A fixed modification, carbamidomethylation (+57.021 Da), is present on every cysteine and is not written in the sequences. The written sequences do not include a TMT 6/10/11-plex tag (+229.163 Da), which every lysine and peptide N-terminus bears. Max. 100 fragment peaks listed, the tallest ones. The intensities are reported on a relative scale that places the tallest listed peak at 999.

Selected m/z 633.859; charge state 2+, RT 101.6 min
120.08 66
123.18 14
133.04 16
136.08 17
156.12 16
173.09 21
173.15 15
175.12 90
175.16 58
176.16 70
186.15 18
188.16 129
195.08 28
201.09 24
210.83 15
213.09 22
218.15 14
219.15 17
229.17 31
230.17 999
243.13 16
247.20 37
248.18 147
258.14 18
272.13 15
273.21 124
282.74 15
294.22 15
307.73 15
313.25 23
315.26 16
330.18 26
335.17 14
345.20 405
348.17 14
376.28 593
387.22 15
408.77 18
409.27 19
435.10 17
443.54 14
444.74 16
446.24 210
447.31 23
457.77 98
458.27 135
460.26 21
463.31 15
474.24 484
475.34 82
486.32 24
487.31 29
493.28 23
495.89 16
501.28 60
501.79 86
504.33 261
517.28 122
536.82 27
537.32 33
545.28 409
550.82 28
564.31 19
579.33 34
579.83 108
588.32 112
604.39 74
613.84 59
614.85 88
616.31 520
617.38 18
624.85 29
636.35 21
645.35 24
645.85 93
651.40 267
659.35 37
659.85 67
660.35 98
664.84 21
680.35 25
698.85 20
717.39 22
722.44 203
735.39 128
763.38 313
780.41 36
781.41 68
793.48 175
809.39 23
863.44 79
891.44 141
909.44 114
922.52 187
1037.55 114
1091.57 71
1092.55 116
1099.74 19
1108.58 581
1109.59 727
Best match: DEAAFQK
Probability: 0.99
PTMs: only the fixed ones
Bond coverage: 6 of 6
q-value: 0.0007
From protein: Protein S100-A4 (S100A4, P26447)
Protein positions: 51-57
Organism: Homo sapiens
Observed mass: 1265.703 Da
Order not shown by the fragments: none
Fragment matches:
120.08 → imm(F)
173.09 → int. EA-CO
201.09 → int. EA
230.17 → intact tag
272.13 → int. EAA
345.20 → b1
376.28 → y1
446.24 → a2
474.24 → b2
486.32 → y2-H2O
487.31 → y2-NH3
504.33 → y2
517.28 → a3
545.28 → b3
588.32 → a4
616.31 → b4
624.85 → prec-H2O^2+
651.40 → y3
722.44 → y4
735.39 → a5
763.38 → b5
793.48 → y5
863.44 → a6
891.44 → b6
922.52 → y6

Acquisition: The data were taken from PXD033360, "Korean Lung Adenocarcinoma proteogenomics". organism=Homo sapiens. Proteins were proteolysed with trypsin. Acquired on Q Exactive with HCD.